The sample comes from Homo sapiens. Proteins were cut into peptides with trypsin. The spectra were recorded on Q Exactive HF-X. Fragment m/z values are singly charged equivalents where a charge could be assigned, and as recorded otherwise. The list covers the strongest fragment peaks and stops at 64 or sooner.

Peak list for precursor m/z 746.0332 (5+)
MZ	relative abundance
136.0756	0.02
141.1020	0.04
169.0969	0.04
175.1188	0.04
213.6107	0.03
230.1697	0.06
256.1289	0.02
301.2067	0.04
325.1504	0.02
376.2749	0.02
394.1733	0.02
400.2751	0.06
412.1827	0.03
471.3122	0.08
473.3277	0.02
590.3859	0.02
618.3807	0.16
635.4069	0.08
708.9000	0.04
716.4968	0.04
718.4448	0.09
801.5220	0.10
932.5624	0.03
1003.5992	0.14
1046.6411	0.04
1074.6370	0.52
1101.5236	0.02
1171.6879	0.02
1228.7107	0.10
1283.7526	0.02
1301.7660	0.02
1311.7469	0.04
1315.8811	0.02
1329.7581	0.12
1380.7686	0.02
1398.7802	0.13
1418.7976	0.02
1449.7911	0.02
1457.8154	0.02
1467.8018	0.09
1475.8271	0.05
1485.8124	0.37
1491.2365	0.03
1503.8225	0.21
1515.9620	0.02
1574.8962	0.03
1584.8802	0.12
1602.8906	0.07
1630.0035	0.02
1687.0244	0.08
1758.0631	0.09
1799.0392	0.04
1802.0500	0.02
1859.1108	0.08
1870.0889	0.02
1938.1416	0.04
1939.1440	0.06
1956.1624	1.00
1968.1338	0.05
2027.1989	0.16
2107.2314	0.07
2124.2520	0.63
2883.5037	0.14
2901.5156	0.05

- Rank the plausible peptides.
    [TMT6plex]-VK[TMT6plex]DMAAPGTSSVPAPTAGNAEK[TMT6plex]LEIAK[TMT6plex]R 0.99

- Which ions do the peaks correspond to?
  m/z 141.1020: internal-AP-CO
m/z 169.0969: internal-AP
m/z 175.1188: y1
m/z 230.1697: cleaved tag
m/z 256.1289: internal-PGT
m/z 708.9000: b10++
m/z 716.4968: y4
m/z 801.5220: b3
m/z 932.5624: b4
m/z 1003.5992: b5
m/z 1046.6411: a6
m/z 1074.6370: b6
m/z 1171.6879: b7
m/z 1228.7107: b8
m/z 1301.7660: a9
m/z 1311.7469: b9-H2O
m/z 1315.8811: y7
m/z 1329.7581: b9
m/z 1398.7802: b10-H2O
m/z 1475.8271: a11
m/z 1485.8124: b11-H2O
m/z 1503.8225: b11
m/z 1515.9620: y9
m/z 1574.8962: a12
m/z 1584.8802: b12-H2O
m/z 1602.8906: b12
m/z 1630.0035: y10
m/z 1687.0244: y11
m/z 1758.0631: y12
m/z 1859.1108: y13
m/z 1938.1416: y14-H2O
m/z 1939.1440: y14-NH3
m/z 1956.1624: y14
m/z 2027.1989: y15
m/z 2107.2314: y16-NH3
m/z 2124.2520: y16